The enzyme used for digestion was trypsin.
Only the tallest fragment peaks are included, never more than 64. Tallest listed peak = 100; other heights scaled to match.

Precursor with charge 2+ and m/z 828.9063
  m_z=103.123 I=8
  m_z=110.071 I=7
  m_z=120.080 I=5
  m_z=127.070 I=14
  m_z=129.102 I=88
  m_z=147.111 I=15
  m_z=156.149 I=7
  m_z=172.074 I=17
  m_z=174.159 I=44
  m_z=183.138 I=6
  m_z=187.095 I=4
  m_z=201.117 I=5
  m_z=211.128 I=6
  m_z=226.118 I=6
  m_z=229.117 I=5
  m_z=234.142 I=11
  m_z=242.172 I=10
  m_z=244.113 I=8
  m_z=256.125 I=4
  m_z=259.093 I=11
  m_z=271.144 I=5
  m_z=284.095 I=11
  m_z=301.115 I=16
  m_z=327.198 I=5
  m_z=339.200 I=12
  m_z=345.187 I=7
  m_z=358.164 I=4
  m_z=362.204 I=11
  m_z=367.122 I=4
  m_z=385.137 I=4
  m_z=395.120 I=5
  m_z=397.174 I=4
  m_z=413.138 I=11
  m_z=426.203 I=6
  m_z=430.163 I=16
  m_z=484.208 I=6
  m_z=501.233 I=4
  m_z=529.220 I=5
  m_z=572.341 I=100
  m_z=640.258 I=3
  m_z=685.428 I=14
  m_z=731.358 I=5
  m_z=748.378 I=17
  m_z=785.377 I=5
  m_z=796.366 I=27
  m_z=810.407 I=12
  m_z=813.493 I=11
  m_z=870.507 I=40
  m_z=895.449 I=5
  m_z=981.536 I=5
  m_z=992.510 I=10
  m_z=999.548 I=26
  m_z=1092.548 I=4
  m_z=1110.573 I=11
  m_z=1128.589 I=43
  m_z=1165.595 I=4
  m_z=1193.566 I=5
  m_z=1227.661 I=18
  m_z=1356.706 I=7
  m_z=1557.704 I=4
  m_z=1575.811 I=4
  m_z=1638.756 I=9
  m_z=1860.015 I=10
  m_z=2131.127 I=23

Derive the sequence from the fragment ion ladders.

The precursor sits at m/z 828.9063 with charge 2+, so the neutral mass is 1655.798 Da.

y-ion ladder, read starting at the C-terminus, from H2O plus a proton (19.018):
y1 147.111: +128.093 = K
y2 234.142: +87.031 = S
y3 362.204: +128.062 = Q
y5 572.341: +210.137 = a gap (could be L/I + P, in either order)
y6 685.428: +113.087 = L/I
y? 813.493: +128.065 = a gap (could be Q, or A + G, in either order)
y? 870.507: +57.014 = G
y? 999.548: +129.041 = E
y? 1128.589: +129.041 = E
y? 1227.661: +99.072 = V
y? 1356.706: +129.045 = E
Gap from the last y ion to MH+: 300.10 = a gap of unknown composition

b ions read from the N-terminal end; the starting point is a proton (1.007):
b2 172.074: +171.067 = a gap (could be G + N, in either order)
b3 301.115: +129.041 = E
b4 430.163: +129.048 = E
b5 529.220: +99.057 = V

So far the sequence reads <171.067>EEVEEG<128.065>L<210.137>QSK, with masses in place of the unread parts. Each L may be isoleucine.

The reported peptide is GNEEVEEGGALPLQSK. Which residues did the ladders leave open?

GN weighs 171.064, for the gap of 171.067.
GA weighs 128.059, for the gap of 128.065.
PL weighs 210.137, for the gap of 210.137.
The peptide's calculated mass is 1655.800 Da.

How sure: 0.99
Annotation:
m/z 129.102: y1-H2O
m/z 147.111: y1
m/z 172.074: b2
m/z 229.117: int(EV)
m/z 234.142: y2
m/z 259.093: int(EE)
m/z 301.115: b3
m/z 339.200: int(PLQ)
m/z 358.164: int(EEV)
m/z 362.204: y3
m/z 430.163: b4
m/z 501.233: a5
m/z 529.220: b5
m/z 572.341: y5
m/z 640.258: b6-H2O
m/z 685.428: y6
m/z 813.493: y8
m/z 870.507: y9
m/z 981.536: y10-H2O
m/z 999.548: y10
m/z 1110.573: y11-H2O
m/z 1128.589: y11
m/z 1227.661: y12
m/z 1356.706: y13